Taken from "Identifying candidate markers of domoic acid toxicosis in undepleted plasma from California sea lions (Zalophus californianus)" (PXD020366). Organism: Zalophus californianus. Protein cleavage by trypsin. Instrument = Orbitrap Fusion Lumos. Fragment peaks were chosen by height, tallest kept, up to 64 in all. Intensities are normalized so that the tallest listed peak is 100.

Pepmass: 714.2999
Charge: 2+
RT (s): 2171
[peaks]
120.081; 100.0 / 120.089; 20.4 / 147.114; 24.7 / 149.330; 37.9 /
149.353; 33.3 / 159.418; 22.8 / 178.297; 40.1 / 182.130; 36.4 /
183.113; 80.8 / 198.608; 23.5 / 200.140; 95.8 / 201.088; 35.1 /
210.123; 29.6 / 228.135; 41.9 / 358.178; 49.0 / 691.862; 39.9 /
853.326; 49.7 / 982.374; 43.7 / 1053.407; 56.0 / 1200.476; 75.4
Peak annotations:
147.11  y1
853.33  y7
982.37  y8
1053.41  y9
1200.48  y10
228.14  b2
210.12  b2-H2O
358.18  b3-NH3
200.14  a2
201.09  AE internal
120.08  imm F
ID: QVFAEC[+57.0215]C[+57.0215]Q[+0.9840]AADK, probable
Precursor mass error: -0.3 ppm
Share of listed intensity explained: 64%
Protein: Albumin (ALB, A0A6J2DJK1)
Protein positions: 187-198
Organism: Zalophus californianus
Measured neutral mass: 1426.585 Da